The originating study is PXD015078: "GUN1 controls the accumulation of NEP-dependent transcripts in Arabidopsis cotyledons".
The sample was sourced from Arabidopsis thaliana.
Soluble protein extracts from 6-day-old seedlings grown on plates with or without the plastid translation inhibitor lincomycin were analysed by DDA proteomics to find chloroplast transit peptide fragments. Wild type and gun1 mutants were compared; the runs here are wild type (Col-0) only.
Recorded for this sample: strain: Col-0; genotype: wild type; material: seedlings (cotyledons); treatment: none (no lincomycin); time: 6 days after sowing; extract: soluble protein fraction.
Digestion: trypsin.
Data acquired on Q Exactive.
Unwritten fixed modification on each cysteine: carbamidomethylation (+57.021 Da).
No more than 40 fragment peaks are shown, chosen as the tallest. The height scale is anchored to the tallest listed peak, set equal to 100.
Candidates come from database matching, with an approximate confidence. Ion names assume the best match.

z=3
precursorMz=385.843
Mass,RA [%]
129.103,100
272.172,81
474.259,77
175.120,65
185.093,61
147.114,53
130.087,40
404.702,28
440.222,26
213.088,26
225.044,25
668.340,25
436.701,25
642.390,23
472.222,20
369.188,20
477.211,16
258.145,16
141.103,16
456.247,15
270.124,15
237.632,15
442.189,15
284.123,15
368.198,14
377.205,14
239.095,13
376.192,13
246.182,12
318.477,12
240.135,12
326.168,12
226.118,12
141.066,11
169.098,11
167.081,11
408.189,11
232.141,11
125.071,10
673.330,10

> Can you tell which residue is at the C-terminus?
Lysine (K)

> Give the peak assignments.
y1-H2O = 129.103, y1-NH3 = 130.087, internal PA-CO = 141.103, y1 = 147.114, internal PA = 169.098, a2 = 185.093, b2 = 213.088, internal PAG = 226.118, y4 2+ = 237.632, y2-H2O = 258.145, b3 = 284.123, y7-CH4SO 2+ = 376.192, y3 = 377.205, y8-CH4SO 2+ = 404.702, y7 2+ = 408.189, y8 2+ = 436.701, y9-CH4SO 2+ = 440.222, y4-H2O = 456.247, y9 2+ = 472.222, y4 = 474.259, y6 = 668.340

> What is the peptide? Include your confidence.
DPAGM[Oxidation]GHPTEK
Conf.: secure, 99%
Other contenders: none found

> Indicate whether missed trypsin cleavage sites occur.
None were missed.